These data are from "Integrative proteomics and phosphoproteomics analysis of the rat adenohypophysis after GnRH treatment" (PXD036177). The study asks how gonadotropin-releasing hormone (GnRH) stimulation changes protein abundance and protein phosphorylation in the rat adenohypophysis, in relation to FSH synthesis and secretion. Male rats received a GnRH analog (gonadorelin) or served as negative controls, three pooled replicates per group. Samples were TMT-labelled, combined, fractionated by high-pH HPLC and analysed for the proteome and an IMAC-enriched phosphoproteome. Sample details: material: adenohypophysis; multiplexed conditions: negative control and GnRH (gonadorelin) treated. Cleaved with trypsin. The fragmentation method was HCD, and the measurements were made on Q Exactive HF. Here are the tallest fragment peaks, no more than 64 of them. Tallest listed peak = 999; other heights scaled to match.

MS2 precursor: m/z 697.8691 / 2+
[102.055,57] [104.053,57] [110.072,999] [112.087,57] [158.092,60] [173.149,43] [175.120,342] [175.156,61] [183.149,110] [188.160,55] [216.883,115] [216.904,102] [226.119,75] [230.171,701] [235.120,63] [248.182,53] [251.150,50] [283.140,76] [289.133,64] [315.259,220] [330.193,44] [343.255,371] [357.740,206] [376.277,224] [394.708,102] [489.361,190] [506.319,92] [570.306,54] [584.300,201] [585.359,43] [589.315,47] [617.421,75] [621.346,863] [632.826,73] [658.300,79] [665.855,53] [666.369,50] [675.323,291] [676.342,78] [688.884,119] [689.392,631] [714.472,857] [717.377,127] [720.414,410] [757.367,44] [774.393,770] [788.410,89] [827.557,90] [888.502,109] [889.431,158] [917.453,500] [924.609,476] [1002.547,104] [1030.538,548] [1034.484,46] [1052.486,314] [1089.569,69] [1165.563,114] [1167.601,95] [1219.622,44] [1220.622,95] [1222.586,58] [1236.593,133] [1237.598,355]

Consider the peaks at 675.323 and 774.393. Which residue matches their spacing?
The spacing of 99.070 matches valine (V), whose residue mass is 99.068.

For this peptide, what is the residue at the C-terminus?
Arginine (R)

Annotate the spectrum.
[(175.12, "y1 +R"), (675.32, "y6"), (774.39, "y7 +V"), (889.43, "y8 +D"), (1052.49, "y9 +Y"), (343.26, "b1 +[+229.1629]-L"), (506.32, "b2 +Y"), (621.35, "b3 +D"), (720.41, "b4 +V"), (888.50, "b6 +PA"), (1002.55, "b7 +N"), (1089.57, "b8 +S"), (1220.62, "b9 +M"), (158.09, "y1-NH3"), (289.13, "y2-NH3"), (658.30, "y6-NH3"), (757.37, "y7-NH3"), (1034.48, "y9-H2O"), (315.26, "a1"), (283.14, "PAN internal"), (104.05, "imm(M)"), (112.09, "imm(R-NH3)"), (230.17, "tag ion")]

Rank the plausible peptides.
[+229.1629]-LYDVPANSMR - 99%
Another precursor seems to contribute: [+229.1629]-SQGSQAELHPLPQLK[+229.1629] (3+), giving y1 376.28, y2 489.36, b4 589.32, y3 617.42, y4 714.47, b5 717.38, b6 788.41, y5 827.56, b7 917.45, y6 924.61, b8 1030.54, b9 1167.60